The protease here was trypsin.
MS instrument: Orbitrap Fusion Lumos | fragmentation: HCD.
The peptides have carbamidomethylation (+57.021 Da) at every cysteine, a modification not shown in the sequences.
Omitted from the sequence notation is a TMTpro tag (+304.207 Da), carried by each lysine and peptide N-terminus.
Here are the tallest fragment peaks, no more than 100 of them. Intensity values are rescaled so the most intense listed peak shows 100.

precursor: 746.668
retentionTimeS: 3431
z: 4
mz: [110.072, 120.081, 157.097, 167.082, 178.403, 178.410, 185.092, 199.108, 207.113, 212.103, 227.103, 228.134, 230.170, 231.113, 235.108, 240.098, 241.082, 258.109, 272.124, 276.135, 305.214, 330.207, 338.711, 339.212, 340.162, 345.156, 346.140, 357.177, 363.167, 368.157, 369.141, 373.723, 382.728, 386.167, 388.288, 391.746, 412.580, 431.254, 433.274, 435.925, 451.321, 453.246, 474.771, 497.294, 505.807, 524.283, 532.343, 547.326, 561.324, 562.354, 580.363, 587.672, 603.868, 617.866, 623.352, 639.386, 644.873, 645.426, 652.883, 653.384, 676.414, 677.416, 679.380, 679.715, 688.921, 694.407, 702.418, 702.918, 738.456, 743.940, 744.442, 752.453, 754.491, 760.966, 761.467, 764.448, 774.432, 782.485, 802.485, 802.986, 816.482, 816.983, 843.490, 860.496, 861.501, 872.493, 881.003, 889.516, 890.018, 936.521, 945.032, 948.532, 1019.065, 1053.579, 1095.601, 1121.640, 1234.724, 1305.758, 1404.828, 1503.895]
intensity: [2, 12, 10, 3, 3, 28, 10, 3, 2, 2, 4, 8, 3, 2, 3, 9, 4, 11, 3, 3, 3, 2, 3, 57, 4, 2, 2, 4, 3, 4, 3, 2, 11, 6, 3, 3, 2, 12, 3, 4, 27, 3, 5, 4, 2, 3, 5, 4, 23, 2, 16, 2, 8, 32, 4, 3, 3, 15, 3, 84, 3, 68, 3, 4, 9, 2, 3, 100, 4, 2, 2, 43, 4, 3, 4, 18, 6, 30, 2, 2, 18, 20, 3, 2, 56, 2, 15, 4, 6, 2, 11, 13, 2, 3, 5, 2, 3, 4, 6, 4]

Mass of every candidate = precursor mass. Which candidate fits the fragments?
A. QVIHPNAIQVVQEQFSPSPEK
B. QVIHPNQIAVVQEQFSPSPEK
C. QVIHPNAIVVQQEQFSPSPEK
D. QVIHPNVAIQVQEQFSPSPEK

QVIHPNQIAVVQEQFSPSPEK, labeled B.

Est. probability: 99%
Ion assignments:
* 451.32 = y(1)
* 580.36 = y(2)
* 677.42 = y(3)
* 339.21 = y(3)^2
* 764.45 = y(4)
* 382.73 = y(4)^2
* 861.50 = y(5)
* 431.25 = y(5)^2
* 948.53 = y(6)
* 474.77 = y(6)^2
* 1095.60 = y(7)
* 433.27 = b(1)
* 532.34 = b(2)
* 645.43 = b(3)
* 782.49 = b(4)
* 391.75 = b(4)^2
* 497.29 = b(6)^2
* 1121.64 = b(7)
* 561.32 = b(7)^2
* 1234.72 = b(8)
* 617.87 = b(8)^2
* 1305.76 = b(9)
* 653.38 = b(9)^2
* 1404.83 = b(10)
* 702.92 = b(10)^2
* 1503.90 = b(11)
* 752.45 = b(11)^2
* 816.48 = b(12)^2
* 881.00 = b(13)^2
* 945.03 = b(14)^2
* 562.35 = y(2)-H2O
* 330.21 = y(3)-H2O^2
* 373.72 = y(4)-H2O^2
* 843.49 = y(5)-H2O
* 644.87 = b(9)-NH3^2
* 694.41 = b(10)-NH3^2
* 743.94 = b(11)-NH3^2
* 872.49 = b(13)-NH3^2
* 936.52 = b(14)-NH3^2
* 1053.58 = b(16)-NH3^2
* 754.49 = a(4)
* 157.10 = internal SP-CO
* 167.08 = internal SP-H2O
* 185.09 = internal SP
* 199.11 = internal PE-CO
* 207.11 = internal FS-CO
* 212.10 = internal PN
* 227.10 = internal PE
* 228.13 = internal VQ
* 235.11 = internal FS
* 240.10 = internal QE-H2O
* 258.11 = internal QE
* 272.12 = internal SPS
* 276.14 = internal QF
* 340.16 = internal PNQ
* 345.16 = internal QFS-H2O
* 357.18 = internal VQE
* 363.17 = internal QFS
* 368.16 = internal QEQ-H2O
* 386.17 = internal QEQ
* 453.25 = internal PNQI
* 524.28 = internal PNQIA
* 623.35 = internal PNQIAV
* 110.07 = immonium H
* 120.08 = immonium F
* 305.21 = intact tag
* 744.44 = b(11)-NH3^2 iso1
* 816.98 = b(12)^2 iso1